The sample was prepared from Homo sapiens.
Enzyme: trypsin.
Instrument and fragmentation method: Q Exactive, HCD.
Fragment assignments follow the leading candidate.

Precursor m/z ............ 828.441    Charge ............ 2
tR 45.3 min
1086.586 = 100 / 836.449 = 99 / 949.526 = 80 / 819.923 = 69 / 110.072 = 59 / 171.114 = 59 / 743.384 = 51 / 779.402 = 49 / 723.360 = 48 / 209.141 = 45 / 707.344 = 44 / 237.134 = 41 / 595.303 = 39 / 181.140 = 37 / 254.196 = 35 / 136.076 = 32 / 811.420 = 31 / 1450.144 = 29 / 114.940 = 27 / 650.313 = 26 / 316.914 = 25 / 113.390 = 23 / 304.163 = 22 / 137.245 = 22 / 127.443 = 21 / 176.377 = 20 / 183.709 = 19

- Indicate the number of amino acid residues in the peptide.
  Peptide length = 14 residues.

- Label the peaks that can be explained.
  181.140: y1 +R[+6.0201]
595.303: y4 +YNH
723.360: y5 +Q
836.449: y6 +L
949.526: y7 +L
1086.586: y8 +H
743.384: y12++
171.114: b2 +VA
707.344: b7
819.923: prec-NH3++
110.072: Imm-H
136.076: Imm-Y

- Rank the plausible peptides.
  VAVNDAHLLQYNHR[+6.0201]
Estimated confidence: 99%
Not ruled out: none

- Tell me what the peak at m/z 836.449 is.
  m/z 836.449 represents y6, namely the last 6 residues (LQYNHR), charge 1+.

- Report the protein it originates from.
  Galectin-3 (LGALS3, P17931), residues 211 to 224.

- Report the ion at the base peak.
  The identity of the m/z 1086.586 peak is y8: the last 8 residues (HLLQYNHR), charge 1+.

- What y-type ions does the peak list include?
  y1, y4, y5, y6, y7, y8 and y12.